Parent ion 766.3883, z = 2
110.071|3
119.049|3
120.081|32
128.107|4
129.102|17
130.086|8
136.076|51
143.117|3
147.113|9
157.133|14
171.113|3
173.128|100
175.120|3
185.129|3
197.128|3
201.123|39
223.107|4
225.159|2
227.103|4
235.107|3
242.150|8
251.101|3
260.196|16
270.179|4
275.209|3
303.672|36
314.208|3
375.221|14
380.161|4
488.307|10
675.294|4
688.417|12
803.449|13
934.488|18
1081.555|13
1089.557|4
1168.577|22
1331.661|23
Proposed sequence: TVYSFMDSLIDLK
Reliability: 99%
Alternative assignments: none
Mods: none
Monoisotopic mass: 1530.7640 Da
Precursor error: -1.3 ppm
Explained intensity: 79%
Protein: DNA polymerase III subunit alpha (IGS65_002345, A0AAX1K3L9)
Location: 9-21
Precursor neutral mass: 1530.762 Da
Fragment matches: 147.113: y_1, 260.196: y_2, 375.221: y_3, 488.307: y_4, 688.417: y_6, 803.449: y_7, 934.488: y_8, 1081.555: y_9, 1168.577: y_10, 1331.661: y_11, 201.123: b_2, 129.102: y_1-18, 130.086: y_1-17, 173.128: a_2, 223.107: internal-YS-28, 235.107: internal-SF, 251.101: internal-YS, 314.208: internal-SLI, 120.081: immonium F, 136.076: immonium Y

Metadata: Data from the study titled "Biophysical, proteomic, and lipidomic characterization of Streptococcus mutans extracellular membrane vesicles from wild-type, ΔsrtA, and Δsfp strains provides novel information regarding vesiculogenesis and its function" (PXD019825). Sample source (organism): Streptococcus mutans serotype C. Sample details: material: cytoplasmic membrane; medium: Terleckyj defined medium; genotype: wild type. Proteins were subjected to digestion with trypsin. The instrument was Q Exactive HF.